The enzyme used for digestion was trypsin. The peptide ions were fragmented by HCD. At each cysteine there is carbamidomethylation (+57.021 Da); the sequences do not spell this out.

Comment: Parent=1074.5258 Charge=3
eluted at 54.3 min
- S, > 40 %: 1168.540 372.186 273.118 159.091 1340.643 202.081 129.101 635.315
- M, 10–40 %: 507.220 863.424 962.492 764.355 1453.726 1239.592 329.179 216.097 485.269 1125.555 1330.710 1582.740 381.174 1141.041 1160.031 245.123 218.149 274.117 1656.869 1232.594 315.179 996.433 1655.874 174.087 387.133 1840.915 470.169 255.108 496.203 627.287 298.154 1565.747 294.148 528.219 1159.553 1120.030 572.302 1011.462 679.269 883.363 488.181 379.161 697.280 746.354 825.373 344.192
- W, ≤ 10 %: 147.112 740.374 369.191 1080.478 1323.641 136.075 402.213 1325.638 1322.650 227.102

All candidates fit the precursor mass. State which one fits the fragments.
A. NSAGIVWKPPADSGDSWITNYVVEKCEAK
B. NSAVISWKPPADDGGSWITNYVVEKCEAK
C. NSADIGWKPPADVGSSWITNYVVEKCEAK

B - NSAVISWKPPADDGGSWITNYVVEKCEAK. Matching the b and y ions to the spectrum gives 14 for A, 20 for B and 14 for C.

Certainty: near certain, 99%
Assignments: 147.11 is y(1), 218.15 is y(2), 507.22 is y(4), 635.32 is y(5), 764.36 is y(6), 863.42 is y(7), 962.49 is y(8), 1125.56 is y(9), 1239.59 is y(10), 1340.64 is y(11), 1453.73 is y(12), 1168.54 is y(21)++, 1232.59 is y(22)++, 1325.64 is y(23)++, 202.08 is b(2), 273.12 is b(3), 372.19 is b(4), 485.27 is b(5), 572.30 is b(6), 1582.74 is b(16), 129.10 is y(1)-H2O, 329.18 is y(3)-H2O, 1160.03 is y(21)-NH3++, 255.11 is b(3)-H2O, 740.37 is b(7)-H2O, 174.09 is a(2), 245.12 is a(3), 344.19 is a(4), 216.10 is int. TN, 274.12 is int. SW, 315.18 is int. WK, 379.16 is int. TNY, 381.17 is int. PPAD, 402.21 is int. SWK, 496.20 is int. PPADD, 136.08 is immonium Y, 159.09 is immonium W